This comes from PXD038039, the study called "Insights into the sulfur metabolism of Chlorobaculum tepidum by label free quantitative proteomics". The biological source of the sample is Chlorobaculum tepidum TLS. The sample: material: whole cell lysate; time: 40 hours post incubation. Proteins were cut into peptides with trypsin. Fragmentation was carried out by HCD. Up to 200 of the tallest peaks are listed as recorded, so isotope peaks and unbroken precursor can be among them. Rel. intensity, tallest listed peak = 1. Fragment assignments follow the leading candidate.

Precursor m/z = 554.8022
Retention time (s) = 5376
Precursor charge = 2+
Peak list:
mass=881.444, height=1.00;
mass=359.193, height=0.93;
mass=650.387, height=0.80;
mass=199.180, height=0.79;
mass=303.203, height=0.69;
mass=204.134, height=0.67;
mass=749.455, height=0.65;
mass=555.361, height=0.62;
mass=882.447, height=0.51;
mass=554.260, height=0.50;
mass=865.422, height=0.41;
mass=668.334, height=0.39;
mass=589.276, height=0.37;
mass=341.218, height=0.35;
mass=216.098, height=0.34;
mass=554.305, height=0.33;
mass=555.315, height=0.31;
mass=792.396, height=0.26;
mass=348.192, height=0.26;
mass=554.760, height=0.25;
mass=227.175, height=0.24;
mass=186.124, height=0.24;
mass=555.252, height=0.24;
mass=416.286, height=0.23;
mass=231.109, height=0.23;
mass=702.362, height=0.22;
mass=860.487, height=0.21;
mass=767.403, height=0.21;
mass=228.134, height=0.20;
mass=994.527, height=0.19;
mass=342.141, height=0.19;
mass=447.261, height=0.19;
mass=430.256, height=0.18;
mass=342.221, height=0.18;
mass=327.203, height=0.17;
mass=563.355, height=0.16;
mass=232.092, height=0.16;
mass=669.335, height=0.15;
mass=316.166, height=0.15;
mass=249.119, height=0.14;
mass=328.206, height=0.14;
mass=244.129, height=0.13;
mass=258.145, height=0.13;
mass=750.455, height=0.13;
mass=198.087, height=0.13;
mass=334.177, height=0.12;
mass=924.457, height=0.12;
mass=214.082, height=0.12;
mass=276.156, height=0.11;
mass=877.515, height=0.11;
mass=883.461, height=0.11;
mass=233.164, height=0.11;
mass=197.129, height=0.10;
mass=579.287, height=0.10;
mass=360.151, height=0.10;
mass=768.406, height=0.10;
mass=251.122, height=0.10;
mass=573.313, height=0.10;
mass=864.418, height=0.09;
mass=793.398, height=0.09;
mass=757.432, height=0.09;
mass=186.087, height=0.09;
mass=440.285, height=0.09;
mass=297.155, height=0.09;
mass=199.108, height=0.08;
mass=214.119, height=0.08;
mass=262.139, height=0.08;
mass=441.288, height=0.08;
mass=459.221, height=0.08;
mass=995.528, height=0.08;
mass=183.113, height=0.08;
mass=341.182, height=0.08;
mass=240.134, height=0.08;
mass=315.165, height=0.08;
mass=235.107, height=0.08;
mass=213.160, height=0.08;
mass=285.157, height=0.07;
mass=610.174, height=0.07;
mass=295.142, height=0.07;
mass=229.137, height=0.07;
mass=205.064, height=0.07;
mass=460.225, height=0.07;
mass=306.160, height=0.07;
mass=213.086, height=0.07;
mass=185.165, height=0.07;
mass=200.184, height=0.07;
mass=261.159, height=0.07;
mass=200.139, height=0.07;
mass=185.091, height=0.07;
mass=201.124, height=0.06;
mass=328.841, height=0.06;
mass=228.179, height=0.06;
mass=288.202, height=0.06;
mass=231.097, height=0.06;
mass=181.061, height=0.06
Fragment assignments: 204.134 (y2 +GK); 303.203 (y3 +V); 416.286 (y4 +I); 563.355 (y5 +F); 650.387 (y6 +S); 749.455 (y7 +V); 877.515 (y8 +Q); 232.092 (b3 +SGS); 360.151 (b4 +Q); 459.221 (b5 +V); 186.124 (y2-H2O); 860.487 (y8-NH3); 430.256 (y8-H2O²⁺); 214.082 (b3-H2O); 342.141 (b4-H2O); 297.155 (int. SQV-H2O); 315.165 (int. SQV); 316.166 (int. VSF-H2O); 334.177 (int. VSF); 348.192 (int. SFI); 447.261 (int. VSFI); 750.455 (y7 M+1)
Candidate: SGSQVSFIVGK
Assignment confidence: 99%
Modifications: none; Formula: C49H81N13O16; Share of listed intensity explained: 29%; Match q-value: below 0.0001; Neutral mass: 1107.590 Da
Probably mixed in: SGVYLGPEMR, 2+, precursor 554.78. Ions: 244.129 (b3); 306.160 (y2); 589.276 (y5); 702.362 (y6); 865.422 (y7)